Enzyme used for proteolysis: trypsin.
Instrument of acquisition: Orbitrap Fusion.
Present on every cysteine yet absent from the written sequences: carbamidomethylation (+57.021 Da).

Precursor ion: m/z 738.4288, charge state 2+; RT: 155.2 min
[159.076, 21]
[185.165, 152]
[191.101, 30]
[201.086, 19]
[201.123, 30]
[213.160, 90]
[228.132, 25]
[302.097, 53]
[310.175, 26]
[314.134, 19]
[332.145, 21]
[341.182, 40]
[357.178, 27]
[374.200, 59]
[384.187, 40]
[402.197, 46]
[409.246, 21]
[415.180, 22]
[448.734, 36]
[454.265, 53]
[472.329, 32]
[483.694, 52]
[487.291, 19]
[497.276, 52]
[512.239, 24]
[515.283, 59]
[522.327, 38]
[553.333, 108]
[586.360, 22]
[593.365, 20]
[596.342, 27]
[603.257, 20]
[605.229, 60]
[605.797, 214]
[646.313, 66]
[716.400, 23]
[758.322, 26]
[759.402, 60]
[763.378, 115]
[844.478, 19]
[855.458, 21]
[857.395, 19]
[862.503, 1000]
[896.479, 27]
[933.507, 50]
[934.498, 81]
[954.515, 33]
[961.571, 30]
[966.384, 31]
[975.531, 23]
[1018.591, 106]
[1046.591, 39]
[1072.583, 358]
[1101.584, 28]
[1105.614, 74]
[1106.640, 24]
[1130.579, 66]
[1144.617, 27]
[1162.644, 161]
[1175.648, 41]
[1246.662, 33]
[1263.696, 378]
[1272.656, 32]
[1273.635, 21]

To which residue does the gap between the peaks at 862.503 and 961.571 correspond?
With a residue mass of 99.068, valine (V) matches the gap of 99.068.

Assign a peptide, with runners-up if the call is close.
LVTGSGVPTAALVYK
Match probability: 99%

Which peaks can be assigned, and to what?
159.076: TG internal, 185.165: a2, 201.123: VT internal, 213.160: b2, 310.175: y2, 341.182: SGVP internal, 409.246: y3, 454.265: PTAAL internal, 487.291: a6, 497.276: b6-H2O, 515.283: b6, 522.327: y4, 553.333: PTAALV internal, 593.365: y5, 596.342: b7-H2O, 862.503: y8, 954.515: b11, 961.571: y9, 1018.591: y10, 1105.614: y11, 1162.644: y12, 1246.662: y13-NH3, 1263.696: y13

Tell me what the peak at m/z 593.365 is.
You are looking at y5 at m/z 593.365, which corresponds to the last 5 residues (ALVYK), charge 1+.

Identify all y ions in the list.
y2, y3, y4, y5, y8, y9, y10, y11, y12 and y13.

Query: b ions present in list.
b2, b6 and b11.